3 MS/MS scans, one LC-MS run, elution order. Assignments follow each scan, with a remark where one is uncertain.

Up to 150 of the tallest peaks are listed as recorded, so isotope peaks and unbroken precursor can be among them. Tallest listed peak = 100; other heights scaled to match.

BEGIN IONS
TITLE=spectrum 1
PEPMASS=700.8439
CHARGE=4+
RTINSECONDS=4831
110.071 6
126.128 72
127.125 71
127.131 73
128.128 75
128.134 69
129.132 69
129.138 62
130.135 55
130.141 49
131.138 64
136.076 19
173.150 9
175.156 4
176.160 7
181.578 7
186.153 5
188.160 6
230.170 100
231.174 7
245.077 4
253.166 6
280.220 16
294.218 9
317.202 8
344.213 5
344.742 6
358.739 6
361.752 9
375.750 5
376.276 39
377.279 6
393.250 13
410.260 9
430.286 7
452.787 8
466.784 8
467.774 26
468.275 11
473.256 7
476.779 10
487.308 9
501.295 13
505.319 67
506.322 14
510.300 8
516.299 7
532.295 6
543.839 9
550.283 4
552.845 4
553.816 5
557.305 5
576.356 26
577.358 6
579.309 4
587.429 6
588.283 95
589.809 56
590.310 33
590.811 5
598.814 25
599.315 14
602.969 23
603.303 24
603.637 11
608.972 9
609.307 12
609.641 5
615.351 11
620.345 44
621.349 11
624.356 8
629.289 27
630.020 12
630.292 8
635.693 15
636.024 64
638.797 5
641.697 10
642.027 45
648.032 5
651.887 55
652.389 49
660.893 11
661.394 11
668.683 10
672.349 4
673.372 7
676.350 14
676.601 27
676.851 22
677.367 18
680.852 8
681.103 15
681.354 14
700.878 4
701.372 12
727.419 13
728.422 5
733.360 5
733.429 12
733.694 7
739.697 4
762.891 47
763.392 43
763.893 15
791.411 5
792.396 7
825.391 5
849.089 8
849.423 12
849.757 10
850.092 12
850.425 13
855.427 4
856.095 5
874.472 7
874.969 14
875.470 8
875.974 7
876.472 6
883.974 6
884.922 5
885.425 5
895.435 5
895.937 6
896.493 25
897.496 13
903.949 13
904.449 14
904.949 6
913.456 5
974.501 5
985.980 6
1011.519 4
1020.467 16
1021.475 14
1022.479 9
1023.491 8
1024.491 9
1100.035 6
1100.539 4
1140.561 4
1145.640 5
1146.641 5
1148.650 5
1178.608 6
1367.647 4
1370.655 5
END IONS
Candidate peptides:
- (tmt)-K(tmt)YS(ph)DEDIRDEDYIDEK(tmt): 99%
Mass error: +0.2 ppm
Bond coverage: 11 of 15
Peaks accounted for:
y1 376.276
y2 505.319
y2++ 253.166
y3 620.345
y4 733.429
y5 896.493
y6 1011.519
y7 1140.561
y10++ 762.891
y12++ 884.922
b1 587.429
b1++ 294.218
b2++ 375.750
b6++ 638.797
y2-H2O 487.308
b3-H3PO4++ 410.260
b4-H3PO4++ 467.774
b5-H3PO4++ 532.295
b6-H3PO4 1178.608
b6-H3PO4++ 589.809
b11-H3PO4++ 903.949
precursor-H3PO4++++ 676.350
Imm-Y 136.076
intact tag 230.170
reporter 126.128
reporter 127.125
reporter 127.131
reporter 128.128
reporter 128.134
reporter 129.132
reporter 129.138
reporter 130.135
reporter 130.141
reporter 131.138
intact tag 13C 231.174
y1 13C 377.279
b4-H3PO4++ 13C 468.275
y2 13C 506.322
b6-H3PO4++ 13C 590.310
b6-H3PO4++ 13C2 590.811
y3 13C 621.349
precursor-H3PO4++++ 13C 676.601
precursor-H3PO4++++ 13C2 676.851
y10++ 13C 763.392
y10++ 13C2 763.893
y12++ 13C 885.425
y5 13C 897.496
b11-H3PO4++ 13C 904.449
b11-H3PO4++ 13C2 904.949

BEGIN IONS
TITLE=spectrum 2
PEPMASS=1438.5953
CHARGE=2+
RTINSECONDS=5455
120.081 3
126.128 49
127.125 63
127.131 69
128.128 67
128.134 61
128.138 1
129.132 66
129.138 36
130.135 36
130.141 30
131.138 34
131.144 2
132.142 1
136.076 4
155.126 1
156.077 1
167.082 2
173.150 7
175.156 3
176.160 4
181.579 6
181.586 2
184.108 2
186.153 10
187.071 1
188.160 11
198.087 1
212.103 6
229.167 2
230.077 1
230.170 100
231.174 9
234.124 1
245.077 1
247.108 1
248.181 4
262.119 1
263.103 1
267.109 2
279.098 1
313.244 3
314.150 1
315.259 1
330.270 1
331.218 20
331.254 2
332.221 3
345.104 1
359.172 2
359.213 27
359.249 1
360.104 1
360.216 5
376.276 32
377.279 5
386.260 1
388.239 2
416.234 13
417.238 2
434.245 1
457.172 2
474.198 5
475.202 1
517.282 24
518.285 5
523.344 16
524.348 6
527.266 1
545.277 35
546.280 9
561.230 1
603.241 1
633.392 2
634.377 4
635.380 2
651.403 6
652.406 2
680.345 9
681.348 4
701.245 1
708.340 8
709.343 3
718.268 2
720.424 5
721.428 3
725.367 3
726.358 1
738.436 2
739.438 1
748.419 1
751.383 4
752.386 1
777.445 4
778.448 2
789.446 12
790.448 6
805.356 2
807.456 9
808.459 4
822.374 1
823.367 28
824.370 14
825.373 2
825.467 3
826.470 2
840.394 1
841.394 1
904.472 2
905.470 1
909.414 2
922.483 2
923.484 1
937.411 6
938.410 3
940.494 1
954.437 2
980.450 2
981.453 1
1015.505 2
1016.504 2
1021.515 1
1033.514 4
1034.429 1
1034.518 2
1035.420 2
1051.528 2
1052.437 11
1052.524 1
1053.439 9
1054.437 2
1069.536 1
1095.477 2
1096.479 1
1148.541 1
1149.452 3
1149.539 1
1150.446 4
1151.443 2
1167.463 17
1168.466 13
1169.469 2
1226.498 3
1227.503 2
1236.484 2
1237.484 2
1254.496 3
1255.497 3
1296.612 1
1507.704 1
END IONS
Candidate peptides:
- (tmt)-EGEYDNDDS(ph)PNFDEDSSQFK(tmt): 98%
Mass error: +0.3 ppm
Bond coverage: 15 of 19
Peaks accounted for:
y1 376.276
y2 523.344
y3 651.403
y4 738.436
y5 825.467
y6 940.494
y7 1069.536
b1 359.213
b2 416.234
b3 545.277
b4 708.340
b5 823.367
b6 937.411
b7 1052.437
b8 1167.463
y1-NH3 359.249
y3-H2O 633.392
y3-NH3 634.377
y4-H2O 720.424
y5-H2O 807.456
y6-H2O 922.483
y7-H2O 1051.528
b3-H2O 527.266
b5-H2O 805.356
b7-H2O 1034.429
b7-NH3 1035.420
b8-H2O 1149.452
b8-NH3 1150.446
b9-H3PO4 1236.484
a1 331.218
a2 388.239
a3 517.282
a4 680.345
a6 909.414
int PN-CO 184.108
int GE 187.071
int PN 212.103
int DN 230.077
int NF-CO 234.124
int DE 245.077
int NF 262.119
int FD 263.103
int YD 279.098
int DND 345.104
int PNF 359.172
int DED 360.104
int PNFD 474.198
int PNFDE 603.241
int PNFDED 718.268
Imm-F 120.081
Imm-Y 136.076
intact tag 230.170
reporter 126.128
reporter 127.125
reporter 127.131
reporter 128.128
reporter 128.134
reporter 128.138
reporter 129.132
reporter 129.138
reporter 130.135
reporter 130.141
reporter 131.138
reporter 131.144
reporter 13C 132.142
intact tag 13C 231.174
a1 13C 332.221
b1 13C 360.216
y1 13C 377.279
b2 13C 417.238
int PNFD 13C 475.202
a3 13C 518.285
y2 13C 524.348
b3 13C 546.280
y3-NH3 13C 635.380
y3 13C 652.406
a4 13C 681.348
b4 13C 709.343
y4-H2O 13C 721.428
y4 13C 739.438
y5-H2O 13C 808.459
b5 13C 824.370
b5 13C2 825.373
y5 13C 826.470
y6-H2O 13C 923.484
b6 13C 938.410
y7-H2O 13C 1052.524
b7 13C 1053.439
b7 13C2 1054.437
b8-NH3 13C 1151.443
b8 13C 1168.466
b8 13C2 1169.469
b9-H3PO4 13C 1237.484

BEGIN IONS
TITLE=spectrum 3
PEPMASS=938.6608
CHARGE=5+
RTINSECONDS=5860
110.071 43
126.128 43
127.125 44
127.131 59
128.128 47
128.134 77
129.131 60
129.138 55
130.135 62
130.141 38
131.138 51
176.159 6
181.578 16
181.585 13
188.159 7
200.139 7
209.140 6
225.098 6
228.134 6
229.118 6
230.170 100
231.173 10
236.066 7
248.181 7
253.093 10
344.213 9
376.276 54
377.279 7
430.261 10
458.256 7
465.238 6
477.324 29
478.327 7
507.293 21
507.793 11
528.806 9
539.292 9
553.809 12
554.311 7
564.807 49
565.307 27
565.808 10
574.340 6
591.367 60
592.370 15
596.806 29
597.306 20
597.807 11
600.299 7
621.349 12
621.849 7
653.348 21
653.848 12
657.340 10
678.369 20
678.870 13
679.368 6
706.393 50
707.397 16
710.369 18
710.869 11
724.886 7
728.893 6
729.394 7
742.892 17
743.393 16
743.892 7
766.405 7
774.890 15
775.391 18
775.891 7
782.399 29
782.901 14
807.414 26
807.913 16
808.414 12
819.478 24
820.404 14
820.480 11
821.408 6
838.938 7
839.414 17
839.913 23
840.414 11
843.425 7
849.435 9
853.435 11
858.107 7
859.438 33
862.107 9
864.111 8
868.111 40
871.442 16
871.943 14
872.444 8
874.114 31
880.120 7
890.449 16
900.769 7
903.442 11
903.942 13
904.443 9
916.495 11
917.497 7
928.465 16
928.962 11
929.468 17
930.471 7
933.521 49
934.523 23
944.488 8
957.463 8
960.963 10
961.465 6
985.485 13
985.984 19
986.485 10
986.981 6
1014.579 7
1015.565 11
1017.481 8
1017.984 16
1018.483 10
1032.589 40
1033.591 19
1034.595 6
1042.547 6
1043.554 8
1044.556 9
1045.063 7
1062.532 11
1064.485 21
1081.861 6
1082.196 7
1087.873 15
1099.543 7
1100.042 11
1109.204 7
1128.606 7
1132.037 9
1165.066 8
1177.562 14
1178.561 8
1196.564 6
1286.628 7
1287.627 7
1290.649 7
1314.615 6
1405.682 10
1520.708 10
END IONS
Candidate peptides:
- (tmt)-NNM(ox)K(tmt)DDINEEQNNIDEIYK(tmt)S(ph)DDHVVNLDNTK(tmt): 75%
- (tmt)-NNM(ox)K(tmt)DDINEEQNNIDEIY(ph)K(tmt)SDDHVVNLDNTK(tmt): 25%
Peaks accounted for for the leading candidate:
y1 376.276
y2 477.324
y3 591.367
y4 706.393
y5 819.478
y6 933.521
y7 1032.589
b1 344.213
b2 458.256
b5++ 539.292
b6++ 596.806
b7++ 653.348
b8++ 710.369
b9++ 774.890
b10++ 839.414
b11++ 903.442
b13++ 1017.481
y3-NH3 574.340
y6-NH3 916.495
y7-H2O 1014.579
y7-NH3 1015.565
y14-H3PO4++ 1044.556
b6-CH4SO 1128.606
a2 430.261
Imm-H 110.071
intact tag 230.170
reporter 126.128
reporter 127.125
reporter 127.131
reporter 128.128
reporter 128.134
reporter 129.131
reporter 129.138
reporter 130.135
reporter 130.141
reporter 131.138
intact tag 13C 231.173
y1 13C 377.279
y2 13C 478.327
y3 13C 592.370
b6++ 13C 597.306
b6++ 13C2 597.807
b7++ 13C 653.848
y4 13C 707.397
b8++ 13C 710.869
b9++ 13C 775.391
b9++ 13C2 775.891
y5 13C 820.480
b10++ 13C 839.913
b10++ 13C2 840.414
b11++ 13C 903.942
b11++ 13C2 904.443
y6-NH3 13C 917.497
y6 13C 934.523
b13++ 13C 1017.984
b13++ 13C2 1018.483
y7 13C 1033.591
y7 13C2 1034.595
y14-H3PO4++ 13C 1045.063

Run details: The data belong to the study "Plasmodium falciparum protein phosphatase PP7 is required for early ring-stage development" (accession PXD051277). Derived from Plasmodium falciparum 3D7. The sample: strain: 3D7 DiCre PP7-HA:loxP; material: schizonts (saponin-lysed parasite pellet); medium: RPMI 1640 with Albumax II in human erythrocytes; extract: SMOAC phosphopeptide enrichment, basic reversed-phase fractionation; tmt channels: vehicle (DMSO) vs rapamycin-induced PP7 disruption, 5 each; fraction: fraction 4. Proteolysis was carried out with trypsin. Fragmentation: HCD; instrument: Orbitrap Eclipse.